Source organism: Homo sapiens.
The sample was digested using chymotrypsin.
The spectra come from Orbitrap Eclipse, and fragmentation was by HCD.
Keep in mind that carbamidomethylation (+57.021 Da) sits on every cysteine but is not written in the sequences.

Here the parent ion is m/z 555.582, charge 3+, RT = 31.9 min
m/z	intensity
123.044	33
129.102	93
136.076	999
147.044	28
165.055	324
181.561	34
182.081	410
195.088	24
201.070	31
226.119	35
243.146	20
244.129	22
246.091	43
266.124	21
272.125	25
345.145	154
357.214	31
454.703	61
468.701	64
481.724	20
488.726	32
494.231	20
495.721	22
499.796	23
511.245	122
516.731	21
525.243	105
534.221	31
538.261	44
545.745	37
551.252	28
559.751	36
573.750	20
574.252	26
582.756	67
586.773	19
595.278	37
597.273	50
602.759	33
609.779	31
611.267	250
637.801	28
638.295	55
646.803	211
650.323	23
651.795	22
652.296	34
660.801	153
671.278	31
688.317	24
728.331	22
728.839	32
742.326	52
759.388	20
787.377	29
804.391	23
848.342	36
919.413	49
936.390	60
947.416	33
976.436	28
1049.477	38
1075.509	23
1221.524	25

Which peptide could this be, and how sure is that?
MNKCHAGHLN(deam)GVYY (firm, 99%)

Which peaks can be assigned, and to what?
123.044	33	unassigned
129.102	93	unassigned
136.076	999	Imm-Y
147.044	28	unassigned
165.055	324	unassigned
181.561	34	unassigned
182.081	410	y1+
195.088	24	internal GH
201.070	31	unassigned
226.119	35	unassigned
243.146	20	internal NK
244.129	22	unassigned
246.091	43	b2+
266.124	21	internal HAG
272.125	25	internal N(deam)GV
345.145	154	y2+
357.214	31	unassigned
454.703	61	unassigned
468.701	64	b8++
481.724	20	unassigned
488.726	32	unassigned
494.231	20	unassigned
495.721	22	unassigned
499.796	23	unassigned
511.245	122	unassigned
516.731	21	b9-NH3++
525.243	105	b9++
534.221	31	b4+
538.261	44	unassigned
545.745	37	unassigned
551.252	28	unassigned
559.751	36	unassigned
573.750	20	b10-H2O++
574.252	26	b10-H2O++ iso1
582.756	67	b10++
586.773	19	unassigned
595.278	37	unassigned
597.273	50	unassigned
602.759	33	b11-NH3++
609.779	31	unassigned
611.267	250	b11++
637.801	28	unassigned
638.295	55	unassigned
646.803	211	unassigned
650.323	23	unassigned
651.795	22	b12-H2O++
652.296	34	b12-H2O++ iso1
660.801	153	b12++
671.278	31	b5+
688.317	24	unassigned
728.331	22	unassigned
728.839	32	unassigned
742.326	52	unassigned
759.388	20	unassigned
787.377	29	unassigned
804.391	23	unassigned
848.342	36	unassigned
919.413	49	unassigned
936.390	60	b8+
947.416	33	unassigned
976.436	28	unassigned
1049.477	38	b9+
1075.509	23	unassigned
1221.524	25	b11+